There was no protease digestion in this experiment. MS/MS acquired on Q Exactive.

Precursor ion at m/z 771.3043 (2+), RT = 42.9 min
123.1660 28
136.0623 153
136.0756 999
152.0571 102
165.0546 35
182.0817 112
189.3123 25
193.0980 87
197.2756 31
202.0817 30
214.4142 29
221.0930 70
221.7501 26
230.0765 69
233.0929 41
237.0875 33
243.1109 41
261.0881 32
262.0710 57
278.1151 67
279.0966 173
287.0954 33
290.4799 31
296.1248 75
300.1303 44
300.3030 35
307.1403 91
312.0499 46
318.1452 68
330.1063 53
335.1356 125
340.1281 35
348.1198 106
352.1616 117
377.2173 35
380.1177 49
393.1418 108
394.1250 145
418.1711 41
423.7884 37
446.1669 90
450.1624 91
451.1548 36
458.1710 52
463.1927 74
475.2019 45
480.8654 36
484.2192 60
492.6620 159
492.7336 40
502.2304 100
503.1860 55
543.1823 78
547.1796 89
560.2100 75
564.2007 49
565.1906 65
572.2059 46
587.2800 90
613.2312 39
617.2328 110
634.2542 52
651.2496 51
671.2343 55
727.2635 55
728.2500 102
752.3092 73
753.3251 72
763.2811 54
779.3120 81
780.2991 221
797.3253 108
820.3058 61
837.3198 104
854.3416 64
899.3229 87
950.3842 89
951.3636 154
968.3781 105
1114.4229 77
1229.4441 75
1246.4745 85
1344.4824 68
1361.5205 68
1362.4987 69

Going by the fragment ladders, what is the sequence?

The neutral mass calculated from the precursor m/z 771.3043 and charge 2+ is 1540.594 Da.

Stepping through the b ions from the N-terminus, beginning from a proton (1.007):
b2 221.0930: +220.0857 = a gap (could be G + Y, in either order)
b3 335.1356: +114.0426 = N
b4 463.1927: +128.0571 = Q
b ion 634.2542: +171.0615 = a gap (could be G + N, in either order)
b ion 797.3253: +163.0711 = Y
b ion 854.3416: +57.0163 = G
b ion 968.3781: +114.0365 = maybe N, or G + G
b ion 1246.4745: +278.0964 = a gap (could be D + Y, or F + M, in either order)
MH+ less water exceeds the last b ion by 277.12, corresponding to a gap (could be N + Y, in either order)

Partial sequence: <220.0857>NQ<171.0615>YG<114.0365><278.0964><277.12>.

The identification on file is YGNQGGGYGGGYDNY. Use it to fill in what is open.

220.0857: YG, 220.085 by calculation
171.0615: GGG, 171.064 by calculation
114.0365: GG, 114.043 by calculation
278.0964: YD, 278.090 by calculation
277.12: NY, 277.106 by calculation
Whole peptide: calculated 1540.586 Da, measured 1540.594.

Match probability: 99%
Assignments: 182.0817 y1, 296.1248 y2, 221.0930 b2, 335.1356 b3, 463.1927 b4, 634.2542 b7, 797.3253 b8, 854.3416 b9, 968.3781 b11, 1246.4745 b13, 278.1151 y2-H2O, 279.0966 y2-NH3, 393.1418 y3-H2O, 394.1250 y3-NH3, 613.2312 y5-H2O, 671.2343 y6-NH3, 727.2635 y7-H2O, 728.2500 y7-NH3, 1361.5205 y14-NH3, 446.1669 b4-NH3, 503.1860 b5-NH3, 560.2100 b6-NH3, 617.2328 b7-NH3, 779.3120 b8-H2O, 780.2991 b8-NH3, 837.3198 b9-NH3, 950.3842 b11-H2O, 951.3636 b11-NH3, 1114.4229 b12-NH3, 1229.4441 b13-NH3, 193.0980 a2, 307.1403 a3, 202.0817 int DN-CO, 230.0765 int DN, 243.1109 int NQ, 300.1303 int GNQ, 450.1624 int GYDN, 136.0756 immonium Y